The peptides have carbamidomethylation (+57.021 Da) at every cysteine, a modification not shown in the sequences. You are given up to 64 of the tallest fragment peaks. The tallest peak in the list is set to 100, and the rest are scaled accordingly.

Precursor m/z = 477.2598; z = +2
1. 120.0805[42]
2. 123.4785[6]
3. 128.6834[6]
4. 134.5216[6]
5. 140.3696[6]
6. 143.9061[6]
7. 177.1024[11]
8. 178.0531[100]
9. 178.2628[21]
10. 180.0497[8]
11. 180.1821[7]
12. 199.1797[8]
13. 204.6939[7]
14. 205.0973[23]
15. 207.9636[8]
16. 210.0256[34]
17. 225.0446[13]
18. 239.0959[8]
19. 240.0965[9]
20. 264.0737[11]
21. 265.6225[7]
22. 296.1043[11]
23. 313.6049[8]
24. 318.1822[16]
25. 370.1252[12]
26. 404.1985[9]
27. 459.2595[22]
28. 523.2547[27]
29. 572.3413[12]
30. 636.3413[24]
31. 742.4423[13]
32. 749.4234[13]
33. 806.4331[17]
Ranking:
* FGLITQM[Oxidation]K (prob. 98%)
Elemental formula: C43H72N10O12S
Precursor mass error: -0.1 ppm
Share of listed intensity explained: 40%
Cleavages seen: 3 of 7
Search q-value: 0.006
Precursor neutral mass: 952.505 Da
Order not shown by the fragments: F1-G2, T5-K8
Ions assigned:
ion	m/z
imm(F)	120.0805
a2	177.1024
b2	205.0973
b3	318.1822
y3-H2O	404.1985
y4-CH4SO	459.2595
y4	523.2547
y5-CH4SO	572.3413
y5	636.3413
y7-CH4SO	742.4423
y6	749.4234

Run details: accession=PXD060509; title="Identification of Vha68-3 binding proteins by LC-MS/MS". The sample is from Drosophila melanogaster. The digestion used trypsin. MS used: Orbitrap Fusion Lumos. Fragment peaks have been charge-reduced to 1+ wherever their charge could be determined.